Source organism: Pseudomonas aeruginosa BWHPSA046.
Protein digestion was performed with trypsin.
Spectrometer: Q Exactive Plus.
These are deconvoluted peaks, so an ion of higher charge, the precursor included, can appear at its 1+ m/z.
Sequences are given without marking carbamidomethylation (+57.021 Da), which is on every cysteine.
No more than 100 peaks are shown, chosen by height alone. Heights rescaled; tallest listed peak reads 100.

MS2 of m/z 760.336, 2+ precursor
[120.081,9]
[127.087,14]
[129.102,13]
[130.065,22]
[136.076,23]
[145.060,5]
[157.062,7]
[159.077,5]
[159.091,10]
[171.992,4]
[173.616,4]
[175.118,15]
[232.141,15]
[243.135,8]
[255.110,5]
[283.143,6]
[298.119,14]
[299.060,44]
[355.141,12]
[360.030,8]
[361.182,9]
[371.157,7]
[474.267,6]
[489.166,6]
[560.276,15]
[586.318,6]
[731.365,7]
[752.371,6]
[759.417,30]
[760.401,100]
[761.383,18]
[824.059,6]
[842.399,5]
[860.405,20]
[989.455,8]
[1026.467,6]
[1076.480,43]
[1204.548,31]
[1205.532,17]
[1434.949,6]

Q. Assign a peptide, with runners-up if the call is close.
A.
1) EWGASEEQELEGR: firm, 99%

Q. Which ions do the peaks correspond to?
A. int. AS 159.077 | imm(W) 159.091 | y1 175.118 | y2 232.141 | int. EL 243.135 | b2-H2O 298.119 | b3-H2O 355.141 | y3 361.182 | y4 474.267 | y6 731.365 | y7-H2O 842.399 | y7 860.405 | y8 989.455 | y9 1076.480 | y11 1204.548

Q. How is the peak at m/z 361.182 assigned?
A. Ion: y3. m/z: 361.182. Corresponds to the last 3 residues (EGR), charge 1+.

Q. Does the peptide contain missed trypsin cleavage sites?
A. It has none.

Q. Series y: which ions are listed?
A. y1, y2, y3, y4, y6, y7, y8, y9 and y11.

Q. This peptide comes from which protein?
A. 4-hydroxy-3-methylbut-2-enyl diphosphate reductase (ispH, Q9HVM7), residues 285 to 297.